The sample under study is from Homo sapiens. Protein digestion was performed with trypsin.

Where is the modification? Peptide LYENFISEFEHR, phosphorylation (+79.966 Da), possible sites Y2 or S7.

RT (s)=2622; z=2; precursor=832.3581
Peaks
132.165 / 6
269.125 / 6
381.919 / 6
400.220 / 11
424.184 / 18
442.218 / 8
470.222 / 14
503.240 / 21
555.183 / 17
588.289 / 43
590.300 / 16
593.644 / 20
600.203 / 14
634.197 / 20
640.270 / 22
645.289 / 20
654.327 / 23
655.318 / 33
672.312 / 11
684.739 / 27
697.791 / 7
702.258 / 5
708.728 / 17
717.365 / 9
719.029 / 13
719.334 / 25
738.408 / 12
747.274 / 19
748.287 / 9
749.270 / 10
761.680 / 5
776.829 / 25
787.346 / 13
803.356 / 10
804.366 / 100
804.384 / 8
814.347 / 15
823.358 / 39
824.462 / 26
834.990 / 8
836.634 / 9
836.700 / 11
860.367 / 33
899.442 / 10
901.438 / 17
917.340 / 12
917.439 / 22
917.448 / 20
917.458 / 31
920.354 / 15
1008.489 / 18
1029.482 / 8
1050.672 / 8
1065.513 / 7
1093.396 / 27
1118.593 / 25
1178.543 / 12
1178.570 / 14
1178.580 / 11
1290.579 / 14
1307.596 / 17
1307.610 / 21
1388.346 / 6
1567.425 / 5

Position of the modification: Y2. Written out: LY[Phospho]ENFISEFEHR. y6 at 804.366, b6 at 860.367 and y7 at 917.448 can be matched with the modification on Y2, but not with it on S7.

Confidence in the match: high, 99%
Explained peaks:
588.29 y4
804.37 y6
917.45 y7
1178.57 y9
1307.60 y10
600.20 b4
747.27 b5
860.37 b6
787.35 y6-NH3
899.44 y7-H2O
1290.58 y10-NH3
645.29 y10-H2O^2+
823.36 precursor-H2O^2+